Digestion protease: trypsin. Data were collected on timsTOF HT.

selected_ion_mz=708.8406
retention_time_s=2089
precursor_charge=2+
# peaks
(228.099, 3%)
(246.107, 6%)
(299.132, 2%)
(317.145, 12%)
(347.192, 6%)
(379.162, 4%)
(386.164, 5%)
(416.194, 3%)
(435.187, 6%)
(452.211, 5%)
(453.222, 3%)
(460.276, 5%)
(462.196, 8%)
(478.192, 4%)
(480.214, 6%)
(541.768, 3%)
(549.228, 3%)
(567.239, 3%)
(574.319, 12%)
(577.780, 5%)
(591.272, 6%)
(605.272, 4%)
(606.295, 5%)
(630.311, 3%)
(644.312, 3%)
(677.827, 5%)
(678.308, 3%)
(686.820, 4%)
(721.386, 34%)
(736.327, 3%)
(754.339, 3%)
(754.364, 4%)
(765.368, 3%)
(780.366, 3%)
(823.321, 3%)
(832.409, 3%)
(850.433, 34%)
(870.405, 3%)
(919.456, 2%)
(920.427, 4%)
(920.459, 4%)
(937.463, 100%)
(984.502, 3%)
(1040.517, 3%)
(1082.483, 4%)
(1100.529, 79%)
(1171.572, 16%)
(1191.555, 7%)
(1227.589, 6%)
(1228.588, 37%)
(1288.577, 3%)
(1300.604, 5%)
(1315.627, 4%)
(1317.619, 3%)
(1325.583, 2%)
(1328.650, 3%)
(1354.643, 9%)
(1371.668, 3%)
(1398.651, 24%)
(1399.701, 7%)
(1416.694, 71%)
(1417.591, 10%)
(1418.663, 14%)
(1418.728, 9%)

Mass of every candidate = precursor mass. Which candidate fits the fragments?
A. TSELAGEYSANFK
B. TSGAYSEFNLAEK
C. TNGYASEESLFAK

B, sequence TSGAYSEFNLAEK.

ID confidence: near certain, 99%
Identified fragments: 347.192 y3; 460.276 y4; 574.319 y5; 721.386 y6; 850.433 y7; 937.463 y8; 1100.529 y9; 1171.572 y10; 1228.588 y11; 1315.627 y12; 246.107 b3; 317.145 b4; 480.214 b5; 567.239 b6; 832.409 y7-18; 919.456 y8-18; 920.427 y8-17; 541.768 y9-18(2+); 577.780 y10-17(2+); 228.099 b3-18; 299.132 b4-18; 462.196 b5-18; 549.228 b6-18; 452.211 a5; 379.162 internal-SGAY; 478.192 internal-SEFN